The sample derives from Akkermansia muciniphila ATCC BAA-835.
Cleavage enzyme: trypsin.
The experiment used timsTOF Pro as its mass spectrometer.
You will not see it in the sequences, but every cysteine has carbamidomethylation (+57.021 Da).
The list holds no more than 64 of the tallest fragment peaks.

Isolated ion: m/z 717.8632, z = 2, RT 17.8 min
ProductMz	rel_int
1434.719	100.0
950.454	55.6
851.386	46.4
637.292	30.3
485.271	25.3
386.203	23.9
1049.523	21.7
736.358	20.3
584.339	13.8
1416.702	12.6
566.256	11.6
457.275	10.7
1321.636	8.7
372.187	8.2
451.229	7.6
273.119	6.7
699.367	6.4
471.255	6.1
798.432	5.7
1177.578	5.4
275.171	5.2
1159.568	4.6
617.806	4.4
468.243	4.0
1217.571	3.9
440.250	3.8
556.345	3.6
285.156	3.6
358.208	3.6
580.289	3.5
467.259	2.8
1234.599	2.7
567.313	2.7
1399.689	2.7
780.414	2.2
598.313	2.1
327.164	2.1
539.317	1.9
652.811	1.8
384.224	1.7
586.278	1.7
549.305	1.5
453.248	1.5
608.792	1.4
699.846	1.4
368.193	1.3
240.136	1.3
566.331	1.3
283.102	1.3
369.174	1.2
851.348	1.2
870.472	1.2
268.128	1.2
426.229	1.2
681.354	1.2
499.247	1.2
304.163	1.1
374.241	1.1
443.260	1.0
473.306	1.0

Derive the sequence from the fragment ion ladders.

Converting the precursor at m/z 717.8632 (2+) to neutral mass gives 1433.712 Da.

Reading from the C-terminal end, the y series starts at water plus a proton (19.018):
y2 304.163: +285.145 = maybe E + R, or V + W; order not shown
y3 451.229: +147.066 = F
y4 566.256: +115.027 = D
y5 637.292: +71.036 = A
y6 736.358: +99.066 = V
y7 851.386: +115.028 = D
y8 950.454: +99.068 = V
y9 1049.523: +99.069 = V
y10 1177.578: +128.055 = Q
y11 1234.599: +57.021 = G
y12 1321.636: +87.037 = S
Last y ion to whole peptide (MH+): 113.08 = L/I

The b ions, taken from the N-terminus, build up from a proton (1.007):
b? 386.203: +385.196 = a gap that this step does not resolve
b? 485.271: +99.068 = V
b? 584.339: +99.068 = V
b? 699.367: +115.028 = D
b? 798.432: +99.065 = V

That gives LSGQVVDVADF[gap 285.145]; these steps do not settle the rest. Any L could be I.

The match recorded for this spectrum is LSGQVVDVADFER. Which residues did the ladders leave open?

285.145: ER, 285.144 by calculation
The peptide's calculated mass is 1433.715 Da.

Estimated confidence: very strong
What each peak is:
240.136 b3-18
273.119 SGQ internal
285.156 GQV internal
304.163 y2
358.208 a4
368.193 b4-18
369.174 b4-17
372.187 SGQV internal
384.224 GQVV internal
386.203 b4
451.229 y3
457.275 a5
467.259 b5-18
468.243 b5-17
485.271 b5
556.345 a6
566.256 y4
566.331 b6-18
567.313 b6-17
580.289 y10-18^2+
584.339 b6
617.806 y11^2+
637.292 y5
652.811 y12-17^2+
681.354 b7-18
699.367 b7
736.358 y6
798.432 b8
851.386 y7
950.454 y8
1049.523 y9
1159.568 y10-18
1177.578 y10
1217.571 y11-17
1234.599 y11
1321.636 y12
1434.719 p